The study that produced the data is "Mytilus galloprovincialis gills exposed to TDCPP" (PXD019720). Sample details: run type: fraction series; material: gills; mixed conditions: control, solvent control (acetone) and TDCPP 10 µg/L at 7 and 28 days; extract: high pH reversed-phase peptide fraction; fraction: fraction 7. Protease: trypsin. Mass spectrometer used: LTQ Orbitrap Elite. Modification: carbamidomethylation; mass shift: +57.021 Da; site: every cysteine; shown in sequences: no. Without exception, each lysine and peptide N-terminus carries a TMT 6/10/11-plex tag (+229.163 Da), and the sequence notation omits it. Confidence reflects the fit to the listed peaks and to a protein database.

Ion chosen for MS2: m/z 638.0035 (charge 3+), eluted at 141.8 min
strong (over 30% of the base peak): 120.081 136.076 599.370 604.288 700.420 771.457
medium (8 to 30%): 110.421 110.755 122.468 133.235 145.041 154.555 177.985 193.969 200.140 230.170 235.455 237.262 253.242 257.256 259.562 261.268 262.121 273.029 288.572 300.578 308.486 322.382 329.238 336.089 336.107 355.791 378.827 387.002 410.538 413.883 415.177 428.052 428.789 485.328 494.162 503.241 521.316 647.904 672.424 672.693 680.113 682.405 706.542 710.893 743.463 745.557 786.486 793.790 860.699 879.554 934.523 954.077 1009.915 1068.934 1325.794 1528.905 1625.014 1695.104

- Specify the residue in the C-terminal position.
  That is arginine (R).

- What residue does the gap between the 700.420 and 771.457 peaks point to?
  The two peaks differ by 71.037; this matches alanine (A), residue mass 71.037.

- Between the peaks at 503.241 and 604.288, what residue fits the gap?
  The gap is 101.047, which matches threonine (T), residue mass 101.048.

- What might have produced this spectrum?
  VVGNTAYFNITAPCR (firm)

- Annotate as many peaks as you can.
  * 120.081 = imm F
* 136.076 = imm Y
* 230.170 = cleaved tag
* 329.238 = b1
* 415.177 = y3-NH3
* 485.328 = b3
* 503.241 = y4
* 599.370 = b4
* 604.288 = y5
* 672.424 = a5
* 682.405 = b5-H2O
* 700.420 = b5
* 743.463 = a6
* 771.457 = b6
* 934.523 = b7

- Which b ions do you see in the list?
  b1, b3, b4, b5, b6 and b7.